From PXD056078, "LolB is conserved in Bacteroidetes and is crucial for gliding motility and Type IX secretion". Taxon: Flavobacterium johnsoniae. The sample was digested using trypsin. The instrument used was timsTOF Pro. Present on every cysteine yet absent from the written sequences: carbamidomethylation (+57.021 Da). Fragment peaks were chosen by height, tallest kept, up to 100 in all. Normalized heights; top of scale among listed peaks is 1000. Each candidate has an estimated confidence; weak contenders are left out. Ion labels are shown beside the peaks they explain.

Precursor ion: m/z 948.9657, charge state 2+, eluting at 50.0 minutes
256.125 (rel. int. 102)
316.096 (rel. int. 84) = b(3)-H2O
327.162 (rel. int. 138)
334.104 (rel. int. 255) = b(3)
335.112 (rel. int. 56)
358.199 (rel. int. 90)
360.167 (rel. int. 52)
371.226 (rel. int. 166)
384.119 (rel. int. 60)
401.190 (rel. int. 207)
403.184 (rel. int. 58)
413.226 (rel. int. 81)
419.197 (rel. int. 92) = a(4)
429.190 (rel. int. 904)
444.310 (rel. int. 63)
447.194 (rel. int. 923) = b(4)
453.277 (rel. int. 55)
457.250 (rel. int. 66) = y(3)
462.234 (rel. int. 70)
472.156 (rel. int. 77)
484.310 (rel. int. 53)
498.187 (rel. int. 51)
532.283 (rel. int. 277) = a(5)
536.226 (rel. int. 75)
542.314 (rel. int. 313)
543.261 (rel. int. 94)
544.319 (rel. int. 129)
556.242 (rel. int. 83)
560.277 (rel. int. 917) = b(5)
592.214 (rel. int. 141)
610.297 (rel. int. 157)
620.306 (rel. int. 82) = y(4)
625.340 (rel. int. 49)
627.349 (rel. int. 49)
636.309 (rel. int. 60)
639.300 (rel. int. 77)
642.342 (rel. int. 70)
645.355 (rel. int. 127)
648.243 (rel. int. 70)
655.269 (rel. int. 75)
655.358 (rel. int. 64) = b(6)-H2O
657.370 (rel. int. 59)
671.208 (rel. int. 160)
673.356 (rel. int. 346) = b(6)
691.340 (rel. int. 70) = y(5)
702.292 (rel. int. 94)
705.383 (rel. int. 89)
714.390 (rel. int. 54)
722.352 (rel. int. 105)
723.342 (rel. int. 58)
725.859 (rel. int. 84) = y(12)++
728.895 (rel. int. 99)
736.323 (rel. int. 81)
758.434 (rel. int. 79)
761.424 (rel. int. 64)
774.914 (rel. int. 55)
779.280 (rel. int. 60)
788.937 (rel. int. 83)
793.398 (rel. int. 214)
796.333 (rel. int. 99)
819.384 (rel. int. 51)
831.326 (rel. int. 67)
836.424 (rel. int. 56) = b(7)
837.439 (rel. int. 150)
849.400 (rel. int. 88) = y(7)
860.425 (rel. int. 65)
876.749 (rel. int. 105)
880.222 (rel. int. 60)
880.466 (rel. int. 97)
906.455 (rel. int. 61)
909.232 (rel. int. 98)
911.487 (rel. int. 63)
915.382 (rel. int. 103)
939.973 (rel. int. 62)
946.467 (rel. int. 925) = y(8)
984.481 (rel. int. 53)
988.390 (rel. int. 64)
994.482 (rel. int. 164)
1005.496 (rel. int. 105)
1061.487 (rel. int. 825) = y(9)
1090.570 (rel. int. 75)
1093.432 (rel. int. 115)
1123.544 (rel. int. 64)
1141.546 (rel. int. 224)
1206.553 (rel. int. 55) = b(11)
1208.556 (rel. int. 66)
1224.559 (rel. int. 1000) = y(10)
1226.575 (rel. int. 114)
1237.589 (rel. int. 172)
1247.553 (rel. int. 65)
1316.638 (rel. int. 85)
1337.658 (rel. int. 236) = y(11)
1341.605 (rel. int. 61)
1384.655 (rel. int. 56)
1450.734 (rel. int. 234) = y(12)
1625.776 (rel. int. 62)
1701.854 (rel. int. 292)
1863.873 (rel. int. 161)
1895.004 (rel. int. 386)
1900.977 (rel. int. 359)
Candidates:
1. MDSIILYDPGTAYFYK, probability 99%
Formula: C90H129N17O26S | Monoisotopic mass: 1895.9015 Da | Source protein: Thiol-disulphide oxidoreductase DCC (Fjoh_2915, A5FFT4) | Location: 70-85 | Species: Flavobacterium johnsoniae | Measured neutral mass: 1895.917 Da | Residues whose order the peaks leave open: M1-S3, G10-T11, F14-K16